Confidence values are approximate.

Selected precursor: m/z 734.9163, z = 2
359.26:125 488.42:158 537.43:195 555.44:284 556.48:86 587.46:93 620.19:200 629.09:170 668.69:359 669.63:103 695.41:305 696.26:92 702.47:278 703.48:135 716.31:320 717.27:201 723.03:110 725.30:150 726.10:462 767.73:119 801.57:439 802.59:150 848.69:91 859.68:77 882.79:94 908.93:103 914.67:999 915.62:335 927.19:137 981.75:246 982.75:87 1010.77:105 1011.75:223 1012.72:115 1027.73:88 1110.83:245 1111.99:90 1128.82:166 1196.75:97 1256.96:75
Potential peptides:
1. IVQTLIVDVEPDK (prob. 0.99)
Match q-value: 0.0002
Organism: Selaginella moellendorffii
Precursor neutral mass: 1467.818 Da
Annotation: {"y3": 359.26, "y4": 488.42, "b5-H2O": 537.43, "b5": 555.44, "b5 iso1": 556.48, "y5": 587.46, "y11-H2O++": 620.19, "y11++": 629.09, "b6": 668.69, "b6 iso1": 669.63, "y6": 702.47, "y6 iso1": 703.48, "parent-H2O++": 726.10, "b7": 767.73, "y7": 801.57, "y7 iso1": 802.59, "b8": 882.79, "y8": 914.67, "y8 iso1": 915.62, "b9": 981.75, "b9 iso1": 982.75, "y9-NH3": 1010.77, "y9": 1027.73, "b10": 1110.83, "b10 iso1": 1111.99, "y10": 1128.82, "y11": 1256.96}

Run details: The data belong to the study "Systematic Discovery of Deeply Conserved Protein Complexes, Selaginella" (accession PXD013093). The specimen is from Selaginella moellendorffii. Recorded for this sample: run type: fraction series; material: green tissue; extract: native protein extract, size exclusion chromatography; fraction: SEC fraction 05. Enzymatic digestion was performed using trypsin. Spectra from Orbitrap Fusion Lumos. Fragment masses are of low resolution, good to about 0.5 m/z.